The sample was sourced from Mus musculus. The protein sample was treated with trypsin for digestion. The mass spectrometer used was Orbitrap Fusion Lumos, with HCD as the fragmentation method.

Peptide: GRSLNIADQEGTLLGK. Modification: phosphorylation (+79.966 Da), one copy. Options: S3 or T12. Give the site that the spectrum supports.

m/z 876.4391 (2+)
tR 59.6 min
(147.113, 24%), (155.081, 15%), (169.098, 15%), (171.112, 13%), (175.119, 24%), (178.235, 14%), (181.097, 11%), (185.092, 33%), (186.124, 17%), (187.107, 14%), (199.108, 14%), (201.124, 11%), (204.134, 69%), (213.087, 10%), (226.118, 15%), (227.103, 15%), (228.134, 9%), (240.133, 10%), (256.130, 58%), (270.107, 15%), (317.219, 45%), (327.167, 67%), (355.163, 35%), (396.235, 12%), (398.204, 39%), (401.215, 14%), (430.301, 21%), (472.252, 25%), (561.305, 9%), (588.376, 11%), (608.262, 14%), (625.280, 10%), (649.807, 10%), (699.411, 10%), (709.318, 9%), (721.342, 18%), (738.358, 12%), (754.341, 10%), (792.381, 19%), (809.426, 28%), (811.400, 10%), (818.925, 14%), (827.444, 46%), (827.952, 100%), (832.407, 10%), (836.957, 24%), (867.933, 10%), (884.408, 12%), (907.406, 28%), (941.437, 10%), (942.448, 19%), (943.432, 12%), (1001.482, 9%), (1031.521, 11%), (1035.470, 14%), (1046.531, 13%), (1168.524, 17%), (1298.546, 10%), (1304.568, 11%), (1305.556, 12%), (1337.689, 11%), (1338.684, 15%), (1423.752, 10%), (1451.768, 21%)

Localized to S3: GRS[+79.9663]LNIADQEGTLLGK. There is a fit between b6 at 721.342, b7 at 792.381 and b8 at 907.406 and S3, and none between b6 at 721.342, b7 at 792.381 and b8 at 907.406 and T12.

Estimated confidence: very strong, 99%
Annotation:
204.134 y2
827.444 parent-H3PO4 2+
317.219 y3
907.406 b8
809.426 b8-H3PO4
147.113 y1
430.301 y4
792.381 b7
721.342 b6
186.124 y2-H2O
1338.684 b13-H3PO4 isotope
187.107 y2-NH3
608.262 b5
1035.470 b9
396.235 b4-H3PO4
1305.556 b12-NH3
1337.689 b13-H3PO4
1031.521 y10
1304.568 b12-H2O
588.376 y6
867.933 parent-NH3 2+
699.411 y7-H2O
709.318 b13-H2O 2+